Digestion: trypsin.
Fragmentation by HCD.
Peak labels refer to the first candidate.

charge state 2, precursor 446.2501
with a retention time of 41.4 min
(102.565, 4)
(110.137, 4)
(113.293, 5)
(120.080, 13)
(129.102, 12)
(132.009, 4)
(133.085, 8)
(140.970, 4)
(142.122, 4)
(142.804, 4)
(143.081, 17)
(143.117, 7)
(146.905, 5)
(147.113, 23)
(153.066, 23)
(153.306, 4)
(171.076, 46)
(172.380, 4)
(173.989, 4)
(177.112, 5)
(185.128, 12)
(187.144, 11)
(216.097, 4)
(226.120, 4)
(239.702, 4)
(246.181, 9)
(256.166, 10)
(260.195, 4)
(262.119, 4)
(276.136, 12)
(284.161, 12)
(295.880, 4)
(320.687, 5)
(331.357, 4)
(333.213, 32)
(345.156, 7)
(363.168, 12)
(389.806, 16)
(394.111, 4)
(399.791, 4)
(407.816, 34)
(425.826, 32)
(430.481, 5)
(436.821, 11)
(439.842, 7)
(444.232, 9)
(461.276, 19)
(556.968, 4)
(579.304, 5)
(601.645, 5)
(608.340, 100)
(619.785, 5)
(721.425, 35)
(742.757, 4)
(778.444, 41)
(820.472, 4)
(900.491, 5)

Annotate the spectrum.
147.113: y1 +K, 246.181: y2 +V, 333.213: y3 +S, 461.276: y4 +Q, 608.340: y5 +F, 721.425: y6 +I, 778.444: y7 +G, 171.076: b2 +[+42.0106]-AG, 284.161: b3 +I, 129.102: y1-H2O, 153.066: b2-H2O, 143.081: a2, 256.166: a3, 216.097: internal QS, 276.136: internal FQ, 345.156: internal FQS-H2O, 363.168: internal FQS, 120.080: Imm-F

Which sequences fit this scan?
[+42.0106]-AGIFQSVK (confident)